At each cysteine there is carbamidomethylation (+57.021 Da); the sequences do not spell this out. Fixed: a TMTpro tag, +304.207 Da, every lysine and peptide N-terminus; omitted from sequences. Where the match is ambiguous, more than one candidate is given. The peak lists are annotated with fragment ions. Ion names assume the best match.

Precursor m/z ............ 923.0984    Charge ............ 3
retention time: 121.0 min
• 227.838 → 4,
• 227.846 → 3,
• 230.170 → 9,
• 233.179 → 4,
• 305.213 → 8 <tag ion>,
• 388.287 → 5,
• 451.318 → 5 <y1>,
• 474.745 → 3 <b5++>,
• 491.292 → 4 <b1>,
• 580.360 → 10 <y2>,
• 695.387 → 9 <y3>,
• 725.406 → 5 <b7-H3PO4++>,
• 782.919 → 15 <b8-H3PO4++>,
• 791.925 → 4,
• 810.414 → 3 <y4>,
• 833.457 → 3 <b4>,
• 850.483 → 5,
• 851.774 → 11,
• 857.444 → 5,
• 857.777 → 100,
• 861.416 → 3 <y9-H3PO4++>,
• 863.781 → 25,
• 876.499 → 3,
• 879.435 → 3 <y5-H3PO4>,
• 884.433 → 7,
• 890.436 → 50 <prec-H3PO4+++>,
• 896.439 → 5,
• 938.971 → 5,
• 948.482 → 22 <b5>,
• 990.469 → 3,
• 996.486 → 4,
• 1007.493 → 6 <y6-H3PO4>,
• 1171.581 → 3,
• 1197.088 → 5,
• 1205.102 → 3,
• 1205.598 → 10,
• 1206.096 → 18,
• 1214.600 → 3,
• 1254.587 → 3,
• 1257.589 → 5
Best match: WGREDKS(ph)DQS(ph)DDEK
Conf.: 99%
PTMs: phosphorylation on S7 and phosphorylation on S10 | Error: +0.5 ppm | Explained intensity: 37% | Backbone bonds with an ion: 7 of 13 | Source protein: RNA polymerase-associated protein LEO1 (LEO1, Q8WVC0) | Protein positions: 145-158

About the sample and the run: Source organism: Homo sapiens. Experimental condition: method: TMTpro 18-plex, Orbitrap HCD MS2. Digestion was done with trypsin. Fragmentation mode: HCD.